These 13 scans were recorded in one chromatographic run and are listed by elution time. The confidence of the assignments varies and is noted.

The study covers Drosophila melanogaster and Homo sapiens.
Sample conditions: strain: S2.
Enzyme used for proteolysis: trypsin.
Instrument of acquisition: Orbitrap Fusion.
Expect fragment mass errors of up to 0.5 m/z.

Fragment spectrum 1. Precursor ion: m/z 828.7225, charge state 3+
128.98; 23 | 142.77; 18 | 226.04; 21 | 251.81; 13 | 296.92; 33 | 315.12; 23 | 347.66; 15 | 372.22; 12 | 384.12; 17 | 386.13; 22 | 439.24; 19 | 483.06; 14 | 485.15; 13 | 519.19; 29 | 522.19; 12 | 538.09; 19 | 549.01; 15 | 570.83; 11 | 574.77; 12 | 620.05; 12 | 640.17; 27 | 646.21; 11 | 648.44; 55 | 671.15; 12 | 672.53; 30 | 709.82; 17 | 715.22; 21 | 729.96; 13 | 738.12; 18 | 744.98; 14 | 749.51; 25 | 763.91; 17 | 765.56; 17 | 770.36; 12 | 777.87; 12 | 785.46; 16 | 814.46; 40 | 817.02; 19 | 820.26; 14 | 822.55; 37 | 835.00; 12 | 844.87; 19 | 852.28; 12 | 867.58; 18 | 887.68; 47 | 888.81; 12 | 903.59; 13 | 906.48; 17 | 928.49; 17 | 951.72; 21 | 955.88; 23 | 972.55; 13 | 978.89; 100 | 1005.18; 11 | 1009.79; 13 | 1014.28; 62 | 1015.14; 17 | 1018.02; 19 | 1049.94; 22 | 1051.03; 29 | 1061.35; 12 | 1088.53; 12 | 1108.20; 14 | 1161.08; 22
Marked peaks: [(648.44, "y6"), (519.19, "y10²⁺"), (749.51, "y15²⁺"), (820.26, "y17²⁺ +AA"), (928.49, "y19²⁺ +TD"), (978.89, "y20²⁺ +T"), (1014.28, "y21²⁺ +A"), (1049.94, "y22²⁺ +A"), (315.12, "b4"), (386.13, "b5 +A"), (538.09, "b13²⁺"), (1061.35, "b24²⁺"), (439.24, "b6-H2O"), (822.55, "p-H2O³⁺")]
Best hit: AAATAAATTDAASGNSN[Deamidated]SSSKPSTSTR, probability 45% / AAATAAATTDAASGN[Deamidated]SNSSSKPSTSTR, probability 45%
The peaks do not settle the modification site.
Protein: SD06302p (shn, Q8MQL7)

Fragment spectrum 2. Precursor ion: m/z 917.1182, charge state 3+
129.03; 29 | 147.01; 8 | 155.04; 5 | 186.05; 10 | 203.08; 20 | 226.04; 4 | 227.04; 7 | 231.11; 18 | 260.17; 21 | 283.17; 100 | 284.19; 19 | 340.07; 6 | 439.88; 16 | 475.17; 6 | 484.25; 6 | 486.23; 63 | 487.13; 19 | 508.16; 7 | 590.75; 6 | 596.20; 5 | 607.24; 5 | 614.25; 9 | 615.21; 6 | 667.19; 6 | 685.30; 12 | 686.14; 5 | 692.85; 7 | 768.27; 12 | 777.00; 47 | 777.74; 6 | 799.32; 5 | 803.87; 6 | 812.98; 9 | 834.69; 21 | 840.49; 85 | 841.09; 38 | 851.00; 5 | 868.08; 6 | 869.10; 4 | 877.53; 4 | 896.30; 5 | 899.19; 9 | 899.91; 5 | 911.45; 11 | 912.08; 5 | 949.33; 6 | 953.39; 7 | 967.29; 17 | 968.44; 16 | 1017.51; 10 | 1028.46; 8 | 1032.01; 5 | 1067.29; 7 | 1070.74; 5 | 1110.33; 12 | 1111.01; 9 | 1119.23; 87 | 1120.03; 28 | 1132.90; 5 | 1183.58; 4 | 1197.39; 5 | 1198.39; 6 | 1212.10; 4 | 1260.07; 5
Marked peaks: [(147.01, "y1 +K"), (260.17, "y2 +I"), (486.23, "y4 +PE"), (614.25, "y5 +K"), (685.30, "y6 +A"), (799.32, "y7 +N"), (1028.46, "y9 +N[Deamidated]N"), (692.85, "y13²⁺"), (777.00, "y15²⁺ +PA"), (899.19, "y18²⁺ +SSA"), (1070.74, "y22²⁺"), (1119.23, "y23²⁺ +P"), (1260.07, "y26²⁺ +PGK"), (840.49, "y26³⁺"), (231.11, "b2 +TE"), (1197.39, "b13"), (129.03, "y1-H2O"), (203.08, "a2"), (768.27, "y15-H2O²⁺ or y15-NH3²⁺"), (967.29, "b21-H2O²⁺ or b21-NH3²⁺"), (1110.33, "y23-H2O²⁺ or y23-NH3²⁺"), (911.45, "p-H2O³⁺"), (487.13, "y4+i"), (686.14, "y6+i")]
Best hit: TEPGKPGAVDSSAPAGGNQN[Deamidated]NNAKPEIK, probability 35% / TEPGKPGAVDSSAPAGGNQNN[Deamidated]NAKPEIK, probability 30% / TEPGKPGAVDSSAPAGGNQNNN[Deamidated]AKPEIK, probability 20% / TEPGKPGAVDSSAPAGGN[Deamidated]QNNNAKPEIK, probability 10%
The peaks do not settle the modification site.
Protein: F-box-like/WD repeat-containing protein ebi (ebi, Q95RJ9)

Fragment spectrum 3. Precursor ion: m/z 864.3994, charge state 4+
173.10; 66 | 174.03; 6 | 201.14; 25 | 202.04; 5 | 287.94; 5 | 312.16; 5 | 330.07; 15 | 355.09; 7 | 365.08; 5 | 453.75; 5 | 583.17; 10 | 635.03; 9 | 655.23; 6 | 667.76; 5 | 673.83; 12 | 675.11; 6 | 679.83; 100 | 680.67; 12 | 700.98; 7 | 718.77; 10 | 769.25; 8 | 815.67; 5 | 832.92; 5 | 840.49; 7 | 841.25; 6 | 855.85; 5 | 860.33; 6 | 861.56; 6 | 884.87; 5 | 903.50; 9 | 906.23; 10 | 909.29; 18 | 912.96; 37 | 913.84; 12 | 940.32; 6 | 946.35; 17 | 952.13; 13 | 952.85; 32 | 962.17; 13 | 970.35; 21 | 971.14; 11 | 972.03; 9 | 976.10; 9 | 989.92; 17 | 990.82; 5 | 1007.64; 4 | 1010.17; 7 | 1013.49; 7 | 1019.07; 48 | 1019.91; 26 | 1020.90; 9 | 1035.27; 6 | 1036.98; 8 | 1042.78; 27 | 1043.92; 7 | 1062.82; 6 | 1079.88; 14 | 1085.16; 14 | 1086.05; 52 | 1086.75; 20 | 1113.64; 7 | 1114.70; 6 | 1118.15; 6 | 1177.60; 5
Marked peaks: [(655.23, "y5"), (769.25, "y6 +N"), (906.23, "y7 +H"), (453.75, "y7²⁺"), (912.96, "y17²⁺"), (970.35, "y18²⁺ +N[Deamidated]"), (1019.07, "y19²⁺ +P"), (679.83, "y19³⁺"), (1177.60, "y22²⁺ +ETS"), (909.29, "y25³⁺ +NEK"), (952.13, "y26³⁺ +E"), (989.92, "y27³⁺ +I"), (201.14, "b2 +TV"), (330.07, "b3 +E"), (583.17, "b6-H2O"), (173.10, "a2")]
Best hit: TVEASIENEKETSPN[Deamidated]GSGSTSSLNQHNQSQHR, probability 65% / TVEASIENEKETSPNGSGSTSSLN[Deamidated]QHNQSQHR, probability 15% / TVEASIENEKETSPNGSGSTSSLNQ[Deamidated]HNQSQHR, probability 10%
The peaks do not settle the modification site.

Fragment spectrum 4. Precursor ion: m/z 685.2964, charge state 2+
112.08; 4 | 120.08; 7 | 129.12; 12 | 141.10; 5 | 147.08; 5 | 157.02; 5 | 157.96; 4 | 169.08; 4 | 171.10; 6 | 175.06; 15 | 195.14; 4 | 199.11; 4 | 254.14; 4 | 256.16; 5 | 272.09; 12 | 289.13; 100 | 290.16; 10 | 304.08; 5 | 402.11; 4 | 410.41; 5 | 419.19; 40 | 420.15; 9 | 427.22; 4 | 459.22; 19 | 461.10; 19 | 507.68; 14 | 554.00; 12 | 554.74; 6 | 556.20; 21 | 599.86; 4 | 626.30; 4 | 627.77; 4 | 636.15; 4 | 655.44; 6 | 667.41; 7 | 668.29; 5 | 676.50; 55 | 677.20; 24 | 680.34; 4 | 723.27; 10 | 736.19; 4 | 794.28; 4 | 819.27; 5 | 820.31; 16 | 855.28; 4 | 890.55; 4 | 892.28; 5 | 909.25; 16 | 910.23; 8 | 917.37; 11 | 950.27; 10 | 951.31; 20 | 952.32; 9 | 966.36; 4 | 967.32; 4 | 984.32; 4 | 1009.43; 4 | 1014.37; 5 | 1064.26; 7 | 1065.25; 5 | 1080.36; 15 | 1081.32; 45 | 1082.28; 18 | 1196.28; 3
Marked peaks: [(175.06, "y1 +R"), (289.13, "y2 +N"), (461.10, "y4 +GD"), (951.31, "y9"), (304.08, "b2 +RF"), (419.19, "b3 +D"), (680.34, "b6 +GFG"), (794.28, "b7 +N"), (909.25, "b8 +N[Deamidated]"), (966.36, "b9 +G"), (1081.32, "b10 +D"), (157.02, "y1-H2O"), (272.09, "y2-NH3"), (402.11, "b3-NH3"), (459.22, "b4-NH3"), (892.28, "b8-NH3"), (1064.26, "b10-NH3"), (129.12, "a1"), (676.50, "p-H2O²⁺"), (677.20, "p-NH3²⁺"), (120.08, "immonium F"), (420.15, "b3+i"), (910.23, "b8+i"), (952.32, "y9+i"), (1065.25, "b10-NH3+i"), (1082.28, "b10+i")]
Best hit: RFDGFGNN[Deamidated]GDNR, probability 99%
Molecular formula: C56H80N20O21
Protein: Eukaryotic initiation factor 4B (eIF4B, Q7PLL3)
Residues the ladder does not order: R1-F2, G4-G6

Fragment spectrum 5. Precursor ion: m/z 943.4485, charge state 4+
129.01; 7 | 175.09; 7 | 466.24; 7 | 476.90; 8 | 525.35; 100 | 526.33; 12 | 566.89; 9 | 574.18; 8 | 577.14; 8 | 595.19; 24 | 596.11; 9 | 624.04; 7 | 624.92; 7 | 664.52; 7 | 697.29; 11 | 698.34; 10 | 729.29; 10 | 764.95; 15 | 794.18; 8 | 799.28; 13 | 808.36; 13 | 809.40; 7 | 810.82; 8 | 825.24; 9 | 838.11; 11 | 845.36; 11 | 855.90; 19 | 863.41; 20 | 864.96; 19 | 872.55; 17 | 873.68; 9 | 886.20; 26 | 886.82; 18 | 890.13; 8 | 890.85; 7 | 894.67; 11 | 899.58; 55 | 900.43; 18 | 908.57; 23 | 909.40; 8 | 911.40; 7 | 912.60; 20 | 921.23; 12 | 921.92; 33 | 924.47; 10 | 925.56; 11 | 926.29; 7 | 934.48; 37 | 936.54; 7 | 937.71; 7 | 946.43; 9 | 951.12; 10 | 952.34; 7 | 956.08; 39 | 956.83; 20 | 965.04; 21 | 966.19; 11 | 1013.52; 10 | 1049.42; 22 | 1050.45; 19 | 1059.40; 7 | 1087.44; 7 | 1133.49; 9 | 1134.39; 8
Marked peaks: [(476.90, "y9²⁺"), (1049.42, "y10 +P"), (525.35, "y10²⁺"), (921.92, "y18²⁺"), (574.18, "b5"), (926.29, "b8 +SQH"), (729.29, "b13²⁺"), (764.95, "b14²⁺ +A"), (808.36, "b15²⁺ +S"), (864.96, "b16²⁺ +L"), (908.57, "b17²⁺ +S"), (965.04, "b18²⁺ +L"), (1133.49, "y11-NH3"), (912.60, "y18-H2O²⁺"), (899.58, "b17-H2O²⁺"), (956.08, "b18-H2O²⁺"), (934.48, "y9-H2O or b27-H2O³⁺"), (1013.52, "b9 or b19²⁺"), (1134.39, "y11-NH3+i")]
Best hit: RSTNDSQHSTQSQASLSLPPPSSEPTPPAGASYMQK via the M+1 peak, probability 90%
Molecular formula: C157H249N47O59S
Residues the ladder does not order: R1-D5, S6-H8, S9-Q13, P19-T26, P28-K36

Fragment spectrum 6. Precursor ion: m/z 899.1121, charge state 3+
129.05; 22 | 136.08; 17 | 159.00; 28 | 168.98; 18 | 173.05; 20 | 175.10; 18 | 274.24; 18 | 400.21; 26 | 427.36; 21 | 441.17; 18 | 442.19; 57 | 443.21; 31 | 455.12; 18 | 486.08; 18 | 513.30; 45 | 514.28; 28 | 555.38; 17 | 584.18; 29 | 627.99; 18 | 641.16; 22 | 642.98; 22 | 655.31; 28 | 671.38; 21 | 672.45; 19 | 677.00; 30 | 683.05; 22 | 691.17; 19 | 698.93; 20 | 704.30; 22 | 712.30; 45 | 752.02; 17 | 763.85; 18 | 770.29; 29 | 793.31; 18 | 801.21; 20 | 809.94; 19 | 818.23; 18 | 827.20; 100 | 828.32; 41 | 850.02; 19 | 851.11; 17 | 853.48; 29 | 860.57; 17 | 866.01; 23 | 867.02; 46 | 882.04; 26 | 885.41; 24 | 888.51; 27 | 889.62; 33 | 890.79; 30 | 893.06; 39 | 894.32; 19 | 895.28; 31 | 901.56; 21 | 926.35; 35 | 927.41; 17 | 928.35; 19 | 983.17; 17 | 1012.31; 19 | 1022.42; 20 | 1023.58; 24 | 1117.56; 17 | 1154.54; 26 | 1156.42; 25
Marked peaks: [(175.10, "y1 +R"), (173.05, "y3²⁺ +VA"), (442.19, "y4 +P"), (513.30, "y5 +A"), (584.18, "y6 +A"), (712.30, "y7 +Q"), (926.35, "y9 +VD"), (1154.54, "y11 +EV"), (677.00, "y13²⁺ +PT"), (655.31, "b6"), (770.29, "b7 +N[Deamidated]"), (885.41, "b18²⁺"), (827.20, "y8 or b8"), (893.06, "p-H2O³⁺"), (927.41, "y9+i")]
Best hit: KDVNVVN[Deamidated]GGDADSAPTEVVDQAAPVAR, probability 85% / KDVN[Deamidated]VVNGGDADSAPTEVVDQAAPVAR, probability 5%
The peaks do not settle the modification site.
Molecular formula: C112H183N33O44
Protein: Eukaryotic translation initiation factor 2A (eIF2A, Q9VNX8)
Residues the ladder does not order: K1-V6, G8-A14, P15-T16, E17-V18, V19-D20, V25-A26

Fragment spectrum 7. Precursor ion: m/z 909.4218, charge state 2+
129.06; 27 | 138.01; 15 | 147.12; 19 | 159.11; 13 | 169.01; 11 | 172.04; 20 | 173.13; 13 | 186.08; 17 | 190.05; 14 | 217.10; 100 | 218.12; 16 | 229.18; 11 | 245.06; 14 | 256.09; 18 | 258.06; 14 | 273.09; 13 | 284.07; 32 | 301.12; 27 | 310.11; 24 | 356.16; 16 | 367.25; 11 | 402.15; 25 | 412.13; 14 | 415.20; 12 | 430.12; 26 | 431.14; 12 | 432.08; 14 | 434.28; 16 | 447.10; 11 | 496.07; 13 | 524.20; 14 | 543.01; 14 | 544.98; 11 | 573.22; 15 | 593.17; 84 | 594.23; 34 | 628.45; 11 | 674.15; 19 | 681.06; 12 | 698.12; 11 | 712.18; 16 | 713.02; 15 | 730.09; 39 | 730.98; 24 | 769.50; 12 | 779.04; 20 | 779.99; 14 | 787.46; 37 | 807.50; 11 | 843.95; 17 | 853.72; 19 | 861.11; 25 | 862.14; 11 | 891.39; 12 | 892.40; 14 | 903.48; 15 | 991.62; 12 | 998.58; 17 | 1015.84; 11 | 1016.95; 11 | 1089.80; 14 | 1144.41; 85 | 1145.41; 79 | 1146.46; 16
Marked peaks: [(147.12, "y1 +K"), (310.11, "y2 +Y"), (496.07, "y3 +W"), (593.17, "y4 +P"), (861.11, "y6 +MH"), (524.20, "y8²⁺ +SV"), (1144.41, "y9 +P"), (787.46, "y13²⁺"), (843.95, "y14²⁺ +I"), (245.06, "b2 +MI"), (544.98, "b5 +N[Deamidated]GQ"), (674.15, "b6 +E"), (129.06, "y1-H2O"), (712.18, "y5-H2O"), (217.10, "a2"), (730.09, "y5 or y12²⁺"), (159.11, "immonium W"), (594.23, "y4+i"), (862.14, "y6+i")]
Best hit: MIN[Deamidated]GQEPSVMHPWYK, probability 85% / MINGQ[Deamidated]EPSVMHPWYK, probability 5%
The peaks do not settle the modification site.
Molecular formula: C82H120N20O23S2
Protein: DNA topoisomerase 2 (Top2, P15348)
Residues the ladder does not order: N3-Q5, S8-V9, M10-H11

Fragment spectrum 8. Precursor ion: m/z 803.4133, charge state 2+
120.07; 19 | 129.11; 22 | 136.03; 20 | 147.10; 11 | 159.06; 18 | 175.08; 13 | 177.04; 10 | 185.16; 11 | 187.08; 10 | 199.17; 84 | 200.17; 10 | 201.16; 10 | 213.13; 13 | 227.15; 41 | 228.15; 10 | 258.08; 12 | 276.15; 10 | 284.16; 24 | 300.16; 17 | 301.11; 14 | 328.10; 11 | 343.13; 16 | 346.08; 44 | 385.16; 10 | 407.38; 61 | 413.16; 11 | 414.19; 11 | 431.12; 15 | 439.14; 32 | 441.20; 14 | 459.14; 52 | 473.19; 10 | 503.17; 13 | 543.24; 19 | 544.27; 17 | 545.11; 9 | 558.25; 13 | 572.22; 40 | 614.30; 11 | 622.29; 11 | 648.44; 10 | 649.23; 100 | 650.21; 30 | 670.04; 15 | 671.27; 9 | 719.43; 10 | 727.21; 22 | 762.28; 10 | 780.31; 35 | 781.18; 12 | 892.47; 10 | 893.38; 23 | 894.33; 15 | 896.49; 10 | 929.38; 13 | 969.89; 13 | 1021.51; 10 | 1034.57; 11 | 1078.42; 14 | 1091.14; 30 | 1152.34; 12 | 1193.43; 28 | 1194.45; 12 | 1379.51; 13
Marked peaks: [(147.10, "y1 +K"), (276.15, "y2 +E"), (439.14, "y3 +Y"), (649.23, "y5 +PI"), (780.31, "y6 +M"), (893.38, "y7 +L"), (1021.51, "y8 +Q"), (1078.42, "y9 +G"), (1193.43, "y10 +N[Deamidated]"), (1379.51, "y12 +GE"), (227.15, "b2 +IL"), (284.16, "b3 +G"), (413.16, "b4 +E"), (129.11, "y1-H2O"), (258.08, "y2-H2O"), (762.28, "y6-H2O"), (199.17, "a2"), (385.16, "a4"), (929.38, "a9"), (136.03, "immonium Y"), (650.21, "y5+i"), (781.18, "y6+i"), (894.33, "y7+i"), (1194.45, "y10+i")]
Best hit: ILGEN[Deamidated]GQLMPIYEK, probability 99%
Molecular formula: C72H116N16O23S
Protein: Ubiquitin carboxyl-terminal hydrolase (Uch-L5, Q9XZ61)
Residues the ladder does not order: P10-I11

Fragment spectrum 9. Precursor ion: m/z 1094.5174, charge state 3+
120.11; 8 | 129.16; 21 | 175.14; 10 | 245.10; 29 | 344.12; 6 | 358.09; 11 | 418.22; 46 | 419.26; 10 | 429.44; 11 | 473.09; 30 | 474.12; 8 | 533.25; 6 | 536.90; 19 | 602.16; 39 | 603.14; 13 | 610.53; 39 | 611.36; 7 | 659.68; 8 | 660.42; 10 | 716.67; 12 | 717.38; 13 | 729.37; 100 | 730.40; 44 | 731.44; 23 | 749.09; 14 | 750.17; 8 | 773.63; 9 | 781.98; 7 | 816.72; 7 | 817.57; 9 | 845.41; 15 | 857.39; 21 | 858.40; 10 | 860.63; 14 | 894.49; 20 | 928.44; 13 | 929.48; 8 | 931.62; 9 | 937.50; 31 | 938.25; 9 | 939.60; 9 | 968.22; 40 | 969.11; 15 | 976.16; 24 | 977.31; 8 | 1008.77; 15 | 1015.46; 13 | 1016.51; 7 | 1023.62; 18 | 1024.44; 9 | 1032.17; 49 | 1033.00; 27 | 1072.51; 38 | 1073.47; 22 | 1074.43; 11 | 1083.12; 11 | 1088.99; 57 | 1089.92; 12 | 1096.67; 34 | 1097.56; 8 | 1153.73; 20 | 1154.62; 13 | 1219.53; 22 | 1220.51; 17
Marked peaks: [(175.14, "y1 +R"), (418.22, "y4 +TAA"), (533.25, "y5 +D"), (729.37, "y7 +PV"), (857.39, "y8 +K"), (429.44, "y8²⁺"), (928.44, "y9 +A"), (1015.46, "y10 +S"), (1072.51, "y11 +G"), (536.90, "y11²⁺"), (773.63, "y15²⁺"), (860.63, "y17²⁺ +SS"), (939.60, "y19²⁺ +GT"), (968.22, "y20²⁺ +G"), (1153.73, "y23²⁺ +DKQ"), (937.50, "y27³⁺"), (1008.77, "y29³⁺ +VD"), (358.09, "b3 +C[Pyro-carbamidomethyl]DV"), (473.09, "b4 +D"), (602.16, "b5 +E"), (749.09, "b6 +F"), (781.98, "b14²⁺"), (610.53, "y12²⁺ or b10²⁺"), (1032.17, "y21²⁺ or b19²⁺"), (1219.53, "y12 or b10"), (120.11, "immonium F"), (419.26, "y4+i"), (474.12, "b4+i"), (603.14, "b5+i"), (730.40, "y7+i"), (750.17, "b6+i"), (858.40, "y8+i"), (929.48, "y9+i"), (1016.51, "y10+i"), (1073.47, "y11+i")]
Best hit: C[Pyro-carbamidomethyl]DVDEFNLDKQGGTSSLNVFGSAKPVDTAAR, probability 70%

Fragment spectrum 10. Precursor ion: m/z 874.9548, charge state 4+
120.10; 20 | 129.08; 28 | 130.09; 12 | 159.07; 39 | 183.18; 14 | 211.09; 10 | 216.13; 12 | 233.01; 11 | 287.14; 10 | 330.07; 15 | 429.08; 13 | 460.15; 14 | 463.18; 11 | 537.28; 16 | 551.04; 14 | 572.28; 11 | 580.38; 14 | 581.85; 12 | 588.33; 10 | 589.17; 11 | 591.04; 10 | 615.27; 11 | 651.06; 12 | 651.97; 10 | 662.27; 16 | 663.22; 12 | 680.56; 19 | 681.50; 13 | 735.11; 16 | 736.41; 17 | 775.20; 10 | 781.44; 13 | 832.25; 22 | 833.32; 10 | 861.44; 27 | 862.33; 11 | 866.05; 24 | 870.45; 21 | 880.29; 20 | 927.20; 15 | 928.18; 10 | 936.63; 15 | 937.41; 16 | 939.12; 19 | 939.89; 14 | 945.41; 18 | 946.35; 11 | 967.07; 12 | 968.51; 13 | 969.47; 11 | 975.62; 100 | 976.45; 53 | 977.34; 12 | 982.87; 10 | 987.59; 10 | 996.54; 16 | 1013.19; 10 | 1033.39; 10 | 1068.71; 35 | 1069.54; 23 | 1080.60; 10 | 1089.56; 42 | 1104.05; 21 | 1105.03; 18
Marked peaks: [(463.18, "y5"), (591.04, "y6 +Q"), (662.27, "y7 +A"), (775.20, "y8 +I"), (870.45, "y17²⁺"), (975.62, "y19²⁺ +PI"), (1068.71, "y20²⁺ +W"), (1104.05, "y21²⁺ +A"), (537.28, "b10²⁺"), (832.25, "b8 or y9"), (945.41, "y10 or b9"), (120.10, "immonium F"), (159.07, "immonium W")]
Best hit: MGFSKPSPIQSQAWPILLQGHDMIGIAQTGTGK via the M+2 peak, probability 90%
Molecular formula: C156H248N42O45S2
Protein: RNA helicase (Dmel\CG7878, Q7K4L8)
Residues the ladder does not order: M1-Q10, S11-Q12, P15-I16, L17-G25, T29-K33

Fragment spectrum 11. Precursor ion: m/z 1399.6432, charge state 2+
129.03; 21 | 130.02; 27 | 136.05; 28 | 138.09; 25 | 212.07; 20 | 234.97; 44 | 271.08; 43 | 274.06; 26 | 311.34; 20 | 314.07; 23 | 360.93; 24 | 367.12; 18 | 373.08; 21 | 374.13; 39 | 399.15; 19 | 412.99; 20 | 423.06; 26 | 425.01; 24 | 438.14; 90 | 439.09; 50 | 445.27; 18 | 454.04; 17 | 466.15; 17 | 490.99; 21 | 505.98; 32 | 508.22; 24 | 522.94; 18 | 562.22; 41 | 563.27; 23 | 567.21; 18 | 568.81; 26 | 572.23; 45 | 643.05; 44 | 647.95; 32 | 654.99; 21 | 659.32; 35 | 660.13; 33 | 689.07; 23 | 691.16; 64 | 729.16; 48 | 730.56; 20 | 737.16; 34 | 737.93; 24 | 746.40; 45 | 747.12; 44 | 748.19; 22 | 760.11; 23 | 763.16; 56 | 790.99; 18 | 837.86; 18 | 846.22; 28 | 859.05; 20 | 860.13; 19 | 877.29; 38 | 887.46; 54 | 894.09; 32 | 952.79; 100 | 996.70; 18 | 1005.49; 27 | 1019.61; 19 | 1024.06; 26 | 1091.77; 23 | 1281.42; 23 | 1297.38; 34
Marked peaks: [(374.13, "y3 +VQK"), (562.22, "y5 +ST"), (659.32, "y6 +P"), (746.40, "y7 +S"), (360.93, "b3 +MND"), (508.22, "b4 +F"), (129.03, "y1-H2O"), (130.02, "y1-NH3"), (1005.49, "y9-NH3"), (490.99, "b4-NH3"), (877.29, "b8-NH3")]
Best hit: MNDFEVASPPDDSVSALEFSPSTVQK via the M+1 peak, probability 55% / MN[Deamidated]DFEVASPPDDSVSALEFSPSTVQK, probability 25%
Deamidation and a 13C precursor both add about 1 Da.

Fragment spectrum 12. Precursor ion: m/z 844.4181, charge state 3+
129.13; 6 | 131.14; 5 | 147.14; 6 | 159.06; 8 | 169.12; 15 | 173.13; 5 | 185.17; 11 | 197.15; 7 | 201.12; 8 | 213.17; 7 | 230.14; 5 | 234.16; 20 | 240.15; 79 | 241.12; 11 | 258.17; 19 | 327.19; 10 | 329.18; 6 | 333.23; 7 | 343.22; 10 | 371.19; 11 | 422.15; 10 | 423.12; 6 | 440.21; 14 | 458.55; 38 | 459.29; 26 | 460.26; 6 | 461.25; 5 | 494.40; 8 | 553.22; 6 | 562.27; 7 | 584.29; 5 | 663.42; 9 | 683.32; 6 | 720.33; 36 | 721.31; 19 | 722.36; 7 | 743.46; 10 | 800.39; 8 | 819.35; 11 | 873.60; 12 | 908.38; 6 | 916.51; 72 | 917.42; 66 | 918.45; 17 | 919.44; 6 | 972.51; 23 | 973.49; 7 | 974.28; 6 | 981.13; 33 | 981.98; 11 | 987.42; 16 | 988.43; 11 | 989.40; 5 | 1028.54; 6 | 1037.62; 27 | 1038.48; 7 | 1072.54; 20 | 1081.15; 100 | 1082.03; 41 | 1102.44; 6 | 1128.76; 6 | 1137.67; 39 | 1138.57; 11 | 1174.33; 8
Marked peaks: [(147.14, "y1 +K"), (234.16, "y2 +S"), (333.23, "y3 +V"), (562.27, "y5 +TQ"), (720.33, "y7 +GT"), (819.35, "y8 +V"), (916.51, "y9 +P"), (987.42, "y10 +A"), (494.40, "y10²⁺"), (743.46, "y14²⁺"), (873.60, "y16²⁺ +FL"), (981.13, "y18²⁺ +QS"), (1037.62, "y19²⁺ +L"), (1081.15, "y20²⁺ +S"), (1137.67, "y21²⁺ +I"), (159.06, "b2 +GT"), (258.17, "b3 +V"), (371.19, "b4 +I"), (129.13, "y1-H2O"), (240.15, "b3-H2O"), (440.21, "b5-H2O"), (131.14, "a2"), (230.14, "a3"), (343.22, "a4"), (663.42, "y6 or y13²⁺"), (721.31, "y7+i"), (988.43, "y10+i")]
Best hit: GTVISLQSFLC[Carbamidomethyl]NSDAPVGTTQVSK + a sodium ion in place of a proton (+21.982 Da) (site open), probability 90%
Protein: Eukaryotic initiation factor 4B (eIF4B, Q7PLL3)

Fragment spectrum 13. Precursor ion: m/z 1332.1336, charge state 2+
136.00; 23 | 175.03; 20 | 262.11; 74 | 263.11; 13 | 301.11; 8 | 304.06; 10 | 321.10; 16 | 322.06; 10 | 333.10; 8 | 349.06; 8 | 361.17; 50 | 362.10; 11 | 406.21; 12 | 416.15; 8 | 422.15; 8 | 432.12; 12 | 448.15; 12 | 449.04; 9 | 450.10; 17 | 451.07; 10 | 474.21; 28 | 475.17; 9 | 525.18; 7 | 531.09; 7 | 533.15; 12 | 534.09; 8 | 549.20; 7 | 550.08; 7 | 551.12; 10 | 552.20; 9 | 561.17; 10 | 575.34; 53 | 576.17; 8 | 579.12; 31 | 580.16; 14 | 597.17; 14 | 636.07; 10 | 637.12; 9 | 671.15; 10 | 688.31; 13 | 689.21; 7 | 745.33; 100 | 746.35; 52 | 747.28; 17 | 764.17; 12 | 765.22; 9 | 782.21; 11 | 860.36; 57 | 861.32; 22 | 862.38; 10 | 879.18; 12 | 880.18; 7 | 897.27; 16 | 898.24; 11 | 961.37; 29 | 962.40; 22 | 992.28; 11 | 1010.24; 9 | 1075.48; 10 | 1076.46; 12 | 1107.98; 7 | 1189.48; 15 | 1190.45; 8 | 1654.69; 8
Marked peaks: [(175.03, "y1 +R"), (262.11, "y2 +S"), (361.17, "y3 +V"), (474.21, "y4 +L"), (575.34, "y5 +T"), (688.31, "y6 +L"), (745.33, "y7 +G"), (860.36, "y8 +N[Deamidated]"), (961.37, "y9 +T"), (1075.48, "y10 +N"), (1189.48, "y11 +N"), (1107.98, "y20²⁺"), (349.06, "b4"), (450.10, "b5 +T"), (597.17, "b6 +F"), (782.21, "b8 +GQ"), (897.27, "b9 +D"), (1010.24, "b10 +I"), (432.12, "b5-H2O"), (579.12, "b6-H2O"), (636.07, "b7-H2O"), (764.17, "b8-H2O"), (879.18, "b9-H2O"), (992.28, "b10-H2O"), (321.10, "a4"), (422.15, "a5"), (136.00, "immonium Y"), (362.10, "y3+i"), (475.17, "y4+i"), (576.17, "y5+i"), (580.16, "b6-H2O+i"), (689.21, "y6+i"), (746.35, "y7+i"), (861.32, "y8+i"), (898.24, "b9+i"), (962.40, "y9+i"), (1190.45, "y11+i")]
Best hit: GAGYTFGQDISETFNNTN[Deamidated]GLTLVSR, probability 95%
Molecular formula: C115H175N31O42
Protein: Serine/threonine-protein phosphatase PP2A (mts, P23696)
Residues the ladder does not order: G1-Y4, G7-Q8, S11-F14